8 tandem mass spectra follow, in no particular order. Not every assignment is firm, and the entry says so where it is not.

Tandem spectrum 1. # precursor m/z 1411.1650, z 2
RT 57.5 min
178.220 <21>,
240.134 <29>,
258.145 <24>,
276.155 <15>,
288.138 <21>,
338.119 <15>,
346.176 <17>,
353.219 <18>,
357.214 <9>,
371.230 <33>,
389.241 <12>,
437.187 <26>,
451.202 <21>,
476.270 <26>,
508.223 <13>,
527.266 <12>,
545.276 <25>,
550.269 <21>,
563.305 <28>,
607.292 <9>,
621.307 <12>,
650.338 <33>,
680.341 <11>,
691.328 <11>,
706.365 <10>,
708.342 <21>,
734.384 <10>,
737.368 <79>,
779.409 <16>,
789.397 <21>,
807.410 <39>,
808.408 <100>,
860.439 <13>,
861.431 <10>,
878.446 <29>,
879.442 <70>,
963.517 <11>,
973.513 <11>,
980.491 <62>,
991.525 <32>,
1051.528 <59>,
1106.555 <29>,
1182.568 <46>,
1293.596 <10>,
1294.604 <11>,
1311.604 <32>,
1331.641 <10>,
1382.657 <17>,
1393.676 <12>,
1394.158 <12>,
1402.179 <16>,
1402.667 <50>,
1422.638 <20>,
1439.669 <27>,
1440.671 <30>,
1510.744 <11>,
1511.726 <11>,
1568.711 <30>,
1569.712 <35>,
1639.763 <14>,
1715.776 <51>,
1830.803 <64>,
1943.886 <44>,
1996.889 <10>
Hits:
1) EKLC(pam)YVALDFEQEMATAASSSSLEK (prob. 75%)
2) other (prob. 25%)
Labelled peaks:
240.134 → b2-H2O
258.145 → b2
276.155 → y2
288.138 → internal-LC(pam)
338.119 → internal-C(pam)Y
353.219 → b3-H2O
371.230 → b3
389.241 → y3
437.187 → internal-C(pam)YV
451.202 → internal-LC(pam)Y
476.270 → y4
508.223 → internal-C(pam)YVA
527.266 → b4-H2O
545.276 → b4
550.269 → internal-LC(pam)YV
563.305 → y5
650.338 → y6
680.341 → a5
708.342 → b5
737.368 → y7
779.409 → a6
789.397 → b6-H2O
807.410 → b6
808.408 → y8
860.439 → b7-H2O
861.431 → b7-NH3
878.446 → b7
879.442 → y9
973.513 → b8-H2O
980.491 → y10
991.525 → b8
1051.528 → y11
1106.555 → b9
1182.568 → y12
1293.596 → y13-H2O
1294.604 → y13-NH3
1311.604 → y13
1382.657 → b11
1402.179 → precursor-H2O²⁺
1402.667 → precursor-NH3²⁺
1422.638 → y14-NH3
1439.669 → y14
1440.671 → y14 isotope
1510.744 → b12
1568.711 → y15
1569.712 → y15 isotope
1639.763 → b13
1715.776 → y16
1830.803 → y17
1943.886 → y18
1996.889 → b17-NH3

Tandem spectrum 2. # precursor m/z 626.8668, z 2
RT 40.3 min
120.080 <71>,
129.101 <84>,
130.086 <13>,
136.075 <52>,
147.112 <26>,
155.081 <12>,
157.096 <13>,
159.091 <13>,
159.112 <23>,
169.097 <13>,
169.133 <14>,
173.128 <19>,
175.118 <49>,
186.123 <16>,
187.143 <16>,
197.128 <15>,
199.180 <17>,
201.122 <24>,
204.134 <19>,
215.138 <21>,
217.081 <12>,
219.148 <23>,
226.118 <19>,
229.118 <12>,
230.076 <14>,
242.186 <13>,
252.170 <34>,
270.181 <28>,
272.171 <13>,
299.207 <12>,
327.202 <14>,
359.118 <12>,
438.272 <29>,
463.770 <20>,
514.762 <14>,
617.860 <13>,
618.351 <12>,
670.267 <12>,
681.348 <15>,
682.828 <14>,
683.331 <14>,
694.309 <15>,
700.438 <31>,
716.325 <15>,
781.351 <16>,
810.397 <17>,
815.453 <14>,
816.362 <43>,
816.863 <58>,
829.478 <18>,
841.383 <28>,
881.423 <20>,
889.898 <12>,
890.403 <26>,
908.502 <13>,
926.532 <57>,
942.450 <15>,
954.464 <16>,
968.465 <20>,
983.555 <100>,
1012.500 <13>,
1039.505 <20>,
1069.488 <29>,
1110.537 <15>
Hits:
1) (fo)-KLGPEGELLIR (prob. 20%)
2) K(fo)LGPEGELLIR (prob. 20%)
3) other (prob. 60%)
Labelled peaks for the leading candidate:
129.101 → a1
157.096 → b1
175.118 → y1
242.186 → a2
252.170 → b2-H2O
270.181 → b2
299.207 → a3
327.202 → b3
463.770 → y8²⁺
617.860 → precursor-H2O²⁺
618.351 → precursor-NH3²⁺
700.438 → y6
829.478 → y7
926.532 → y8
983.555 → y9

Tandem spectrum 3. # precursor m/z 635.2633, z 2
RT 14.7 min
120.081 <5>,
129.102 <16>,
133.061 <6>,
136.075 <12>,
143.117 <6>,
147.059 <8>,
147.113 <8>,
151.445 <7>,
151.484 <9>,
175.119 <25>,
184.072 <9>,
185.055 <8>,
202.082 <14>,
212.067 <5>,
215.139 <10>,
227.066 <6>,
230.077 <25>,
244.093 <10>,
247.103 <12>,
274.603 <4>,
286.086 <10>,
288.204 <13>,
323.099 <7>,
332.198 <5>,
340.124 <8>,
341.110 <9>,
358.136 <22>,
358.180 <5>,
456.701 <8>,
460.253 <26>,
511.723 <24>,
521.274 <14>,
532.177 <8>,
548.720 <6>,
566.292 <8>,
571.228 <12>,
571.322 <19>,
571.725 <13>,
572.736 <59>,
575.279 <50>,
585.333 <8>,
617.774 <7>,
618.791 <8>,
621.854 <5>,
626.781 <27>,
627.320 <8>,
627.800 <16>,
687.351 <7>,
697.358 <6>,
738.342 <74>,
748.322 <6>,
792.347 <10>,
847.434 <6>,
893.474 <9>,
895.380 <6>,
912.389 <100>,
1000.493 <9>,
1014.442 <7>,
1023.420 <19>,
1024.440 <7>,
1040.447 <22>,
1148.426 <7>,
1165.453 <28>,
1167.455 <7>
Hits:
1) NDQC(cam)YED(cam)IR (prob. 70%)
2) other (prob. 30%)
Labelled peaks:
136.075 → Imm-Y
175.119 → y1
202.082 → a2
212.067 → b2-H2O
230.077 → b2
288.204 → y2
340.124 → b3-H2O
341.110 → b3-NH3
358.136 → b3
456.701 → y6²⁺
460.253 → y3
511.723 → y7-H2O²⁺
912.389 → y6
1023.420 → y7-NH3
1040.447 → y7

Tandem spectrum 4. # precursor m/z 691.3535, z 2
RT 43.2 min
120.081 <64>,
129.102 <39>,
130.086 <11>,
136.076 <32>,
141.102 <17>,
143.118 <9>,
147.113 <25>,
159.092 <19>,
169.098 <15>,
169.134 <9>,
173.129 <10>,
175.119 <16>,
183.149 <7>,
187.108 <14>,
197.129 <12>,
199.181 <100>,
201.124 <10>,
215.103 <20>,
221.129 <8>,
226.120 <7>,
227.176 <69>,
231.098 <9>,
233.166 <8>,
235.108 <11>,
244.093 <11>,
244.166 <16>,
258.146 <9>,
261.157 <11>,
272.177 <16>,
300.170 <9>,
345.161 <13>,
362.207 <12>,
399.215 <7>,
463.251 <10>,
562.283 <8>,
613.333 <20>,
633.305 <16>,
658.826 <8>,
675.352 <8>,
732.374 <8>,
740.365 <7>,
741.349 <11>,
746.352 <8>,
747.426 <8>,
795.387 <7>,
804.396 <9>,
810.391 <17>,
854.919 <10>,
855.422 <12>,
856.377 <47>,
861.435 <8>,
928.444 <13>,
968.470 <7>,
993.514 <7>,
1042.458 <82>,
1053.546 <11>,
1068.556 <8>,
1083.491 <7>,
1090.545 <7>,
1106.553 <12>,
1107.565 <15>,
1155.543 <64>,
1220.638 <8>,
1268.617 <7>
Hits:
1) LIIWDS(fo)YTTNK (prob. 85%)
2) other (prob. 15%)
Modified residues: formylation on S6
Labelled peaks:
129.102 → y1-H2O
130.086 → y1-NH3
136.076 → Imm-Y
147.113 → y1
159.092 → Imm-W
199.181 → a2
227.176 → b2
261.157 → y2
362.207 → y3
463.251 → y4
741.349 → y6
856.377 → y7
1042.458 → y8
1155.543 → y9
1268.617 → y10

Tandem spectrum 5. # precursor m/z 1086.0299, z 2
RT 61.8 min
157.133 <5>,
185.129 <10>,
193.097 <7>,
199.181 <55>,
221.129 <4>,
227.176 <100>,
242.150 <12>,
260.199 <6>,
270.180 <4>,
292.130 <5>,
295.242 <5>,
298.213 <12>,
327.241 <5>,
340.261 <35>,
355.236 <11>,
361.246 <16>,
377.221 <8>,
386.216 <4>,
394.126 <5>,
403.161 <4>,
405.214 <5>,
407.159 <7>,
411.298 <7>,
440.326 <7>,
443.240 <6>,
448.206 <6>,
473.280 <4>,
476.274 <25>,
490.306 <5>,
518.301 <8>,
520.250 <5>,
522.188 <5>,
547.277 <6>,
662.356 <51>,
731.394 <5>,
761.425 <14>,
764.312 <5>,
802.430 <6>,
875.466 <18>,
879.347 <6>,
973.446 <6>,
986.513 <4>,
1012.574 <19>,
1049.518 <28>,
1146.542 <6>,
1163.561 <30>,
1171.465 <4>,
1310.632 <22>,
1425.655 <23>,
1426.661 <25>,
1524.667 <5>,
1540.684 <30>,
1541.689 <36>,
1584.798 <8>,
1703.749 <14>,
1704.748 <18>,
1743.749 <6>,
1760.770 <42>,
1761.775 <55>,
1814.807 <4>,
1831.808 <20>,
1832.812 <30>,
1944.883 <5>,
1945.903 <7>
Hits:
1) LLLAGYDDFNC(pam)NVWDTLK (prob. 90%)
Modified residues: propionamide on C11
Protein: Guanine nucleotide-binding protein subunit beta-4 (GNB4, Q9HAV0)
Labelled peaks:
157.133 → internal-LA-CO
185.129 → internal-LA
199.181 → a2
227.176 → b2
242.150 → internal-LAG
260.199 → y2
292.130 → internal-AGY
298.213 → internal-LLA
340.261 → b3
355.236 → internal-LLAG
361.246 → y3
394.126 → internal-YDD
403.161 → internal-WDT
405.214 → internal-LAGY
407.159 → internal-AGYD
411.298 → b4
476.274 → y4
662.356 → y5
761.425 → y6
875.466 → y7
1049.518 → y8
1146.542 → y9-NH3
1163.561 → y9
1310.632 → y10
1425.655 → y11
1426.661 → y11 isotope
1540.684 → y12
1541.689 → y12 isotope
1703.749 → y13
1704.748 → y13 isotope
1743.749 → y14-NH3
1760.770 → y14
1761.775 → y14 isotope
1831.808 → y15
1832.812 → y15 isotope
1944.883 → y16

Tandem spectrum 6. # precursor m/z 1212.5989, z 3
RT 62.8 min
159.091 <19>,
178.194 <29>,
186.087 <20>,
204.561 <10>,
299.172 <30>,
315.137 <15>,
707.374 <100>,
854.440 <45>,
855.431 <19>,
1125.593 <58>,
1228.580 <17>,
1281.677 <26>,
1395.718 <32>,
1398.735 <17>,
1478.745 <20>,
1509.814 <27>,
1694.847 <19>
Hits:
1) GQLINVMNKDDPDWWQGEINGVTGLFPSNYVK at M+1 (prob. 85%)
2) other (prob. 15%)
Modified residues: none
Protein: Intersectin-2 (ITSN2, Q9NZM3)
Labelled peaks:
159.091 → Imm-W
186.087 → b2
299.172 → b3
707.374 → y6
854.440 → y7
1125.593 → y10
1228.580 → b11
1281.677 → y12
1395.718 → y13
1694.847 → y16

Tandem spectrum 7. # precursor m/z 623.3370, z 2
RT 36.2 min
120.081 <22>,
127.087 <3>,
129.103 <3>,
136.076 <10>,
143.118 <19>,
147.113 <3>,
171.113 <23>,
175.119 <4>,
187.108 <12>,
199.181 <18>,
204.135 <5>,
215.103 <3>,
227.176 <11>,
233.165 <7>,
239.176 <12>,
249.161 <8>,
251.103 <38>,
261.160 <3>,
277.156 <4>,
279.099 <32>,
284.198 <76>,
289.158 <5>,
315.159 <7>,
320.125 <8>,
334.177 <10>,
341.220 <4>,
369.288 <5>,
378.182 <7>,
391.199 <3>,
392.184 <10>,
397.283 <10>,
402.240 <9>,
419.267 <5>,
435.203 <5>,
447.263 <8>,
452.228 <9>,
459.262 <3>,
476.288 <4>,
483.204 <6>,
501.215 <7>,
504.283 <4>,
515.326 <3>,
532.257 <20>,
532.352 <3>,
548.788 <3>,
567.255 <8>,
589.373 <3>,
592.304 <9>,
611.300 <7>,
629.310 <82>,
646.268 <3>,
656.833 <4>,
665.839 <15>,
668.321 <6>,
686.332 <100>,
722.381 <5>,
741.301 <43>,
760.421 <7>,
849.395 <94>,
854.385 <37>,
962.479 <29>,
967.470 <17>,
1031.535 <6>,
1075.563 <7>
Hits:
1) GILLYGPPGC(pam)GK (prob. 90%)
Modified residues: propionamide on C10
Protein: Vesicle-fusing ATPase (NSF, P46459)
Labelled peaks:
129.103 → y1-H2O
136.076 → Imm-Y
143.118 → a2
147.113 → y1
171.113 → b2
187.108 → y2-NH3
199.181 → internal-IL-CO
204.135 → y2
227.176 → internal-IL
249.161 → internal-LY-CO
277.156 → internal-LY
284.198 → b3
315.159 → y6²⁺
334.177 → internal-LYG
369.288 → a4
378.182 → y3
397.283 → b4
435.203 → y4
447.263 → internal-LLYG
483.204 → internal-PPGC(pam)G
532.257 → y5
629.310 → y6
686.332 → y7
849.395 → y8
962.479 → y9
1075.563 → y10

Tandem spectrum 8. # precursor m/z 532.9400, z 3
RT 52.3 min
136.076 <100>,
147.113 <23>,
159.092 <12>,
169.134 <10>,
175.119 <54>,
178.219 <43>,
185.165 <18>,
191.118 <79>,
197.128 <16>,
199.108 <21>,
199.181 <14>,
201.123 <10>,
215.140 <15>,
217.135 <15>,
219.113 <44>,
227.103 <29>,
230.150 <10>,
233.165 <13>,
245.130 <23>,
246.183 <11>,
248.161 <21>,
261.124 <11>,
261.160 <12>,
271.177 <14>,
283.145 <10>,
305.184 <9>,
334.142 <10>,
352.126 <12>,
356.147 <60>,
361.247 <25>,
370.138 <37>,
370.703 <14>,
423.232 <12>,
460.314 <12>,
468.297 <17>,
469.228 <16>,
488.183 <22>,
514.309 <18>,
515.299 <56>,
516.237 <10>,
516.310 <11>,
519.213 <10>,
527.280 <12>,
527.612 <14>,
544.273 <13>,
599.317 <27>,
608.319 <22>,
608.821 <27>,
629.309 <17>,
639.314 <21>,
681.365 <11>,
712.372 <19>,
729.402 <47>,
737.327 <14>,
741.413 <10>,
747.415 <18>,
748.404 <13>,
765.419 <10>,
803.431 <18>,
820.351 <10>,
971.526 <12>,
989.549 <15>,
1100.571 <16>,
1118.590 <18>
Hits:
1) AFYPEEISS(-h2o)MVLTK (prob. 40%)
2) AFYPEEIS(-h2o)SMVLTK (prob. 35%)
3) AFYPEE(-h2o)ISSMVLTK (prob. 10%)
4) other (prob. 15%)
Labelled peaks for the leading candidate:
136.076 → Imm-Y
147.113 → y1
191.118 → a2
219.113 → b2
230.150 → y2-H2O
248.161 → y2
356.147 → internal-PEE
361.247 → y3
460.314 → y4
469.228 → internal-PEEI
519.213 → internal-YPEE
599.317 → y11-H2O²⁺
608.319 → y11²⁺
608.821 → y11²⁺ isotope
729.402 → y7-H2O
737.327 → b6
747.415 → y7
971.526 → y9-H2O
989.549 → y9
1100.571 → y10-H2O
1118.590 → y10

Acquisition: Organism(s): Homo sapiens. Sample details: strain: HEK-293T; material: cells; genotype: Flag-CDK4 overexpression; treatment: anti-Flag immunoprecipitation; time: 48 h after transfection; extract: Flag M2-agarose pull-down, SDS-PAGE. Digest: trypsin. Fragmentation: HCD; instrument: Orbitrap Fusion Lumos.